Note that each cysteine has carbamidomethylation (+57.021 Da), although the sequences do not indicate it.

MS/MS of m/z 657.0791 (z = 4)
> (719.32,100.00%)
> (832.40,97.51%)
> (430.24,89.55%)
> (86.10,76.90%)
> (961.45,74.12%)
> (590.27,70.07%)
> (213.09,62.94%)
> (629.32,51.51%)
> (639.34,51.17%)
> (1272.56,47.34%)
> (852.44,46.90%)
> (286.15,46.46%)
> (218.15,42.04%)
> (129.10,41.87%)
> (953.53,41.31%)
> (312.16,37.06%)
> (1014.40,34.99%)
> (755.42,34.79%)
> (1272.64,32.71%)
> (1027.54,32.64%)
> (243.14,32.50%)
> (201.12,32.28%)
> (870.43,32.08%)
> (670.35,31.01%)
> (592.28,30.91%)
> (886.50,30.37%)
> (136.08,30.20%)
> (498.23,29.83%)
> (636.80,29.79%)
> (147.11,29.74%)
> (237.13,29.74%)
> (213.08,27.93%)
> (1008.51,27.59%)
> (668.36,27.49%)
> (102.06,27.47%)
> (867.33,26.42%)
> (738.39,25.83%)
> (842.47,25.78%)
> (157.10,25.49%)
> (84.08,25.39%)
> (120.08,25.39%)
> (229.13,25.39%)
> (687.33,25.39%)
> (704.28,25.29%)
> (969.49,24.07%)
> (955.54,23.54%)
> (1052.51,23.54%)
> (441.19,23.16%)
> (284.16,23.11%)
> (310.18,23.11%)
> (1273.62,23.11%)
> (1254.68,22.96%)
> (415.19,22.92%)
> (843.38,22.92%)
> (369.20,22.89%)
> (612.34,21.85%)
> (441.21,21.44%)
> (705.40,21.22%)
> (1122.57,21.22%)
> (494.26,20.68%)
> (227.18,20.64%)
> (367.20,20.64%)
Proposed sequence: LEGDLTGPSVGVEVPDVELECPDAK
Posterior probability: 90%
Mods: only the fixed ones
Calculated mass: 2624.2527 Da
Error: +13.2 ppm
Intensity explained: 42%
Backbone bonds with an ion: 13 of 24
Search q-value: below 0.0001
Protein's organism: Homo sapiens
Residues whose order the peaks leave open: L1-E2, G3-D4, L5-T6, G7-S9, G11-V14, P15-V17, P22-D23
What each peak is:
ion	m/z
Imm-L/I	86.10
Imm-E	102.06
y1	147.11
y2-NH3	201.12
y2	218.15
b2	243.14
int(PSV)	284.16
int(GDL)	286.15
b4	415.19
y4	430.24
y5	590.27
b6	629.32
y11++	636.80
y6	719.32
y7	832.40
b9	870.43
y8	961.45
b10	969.49
b11-H2O	1008.51

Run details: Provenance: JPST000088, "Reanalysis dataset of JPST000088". Origin (species): Homo sapiens. Proteolysis was carried out with trypsin. Instrument for these spectra: TripleTOF 5600.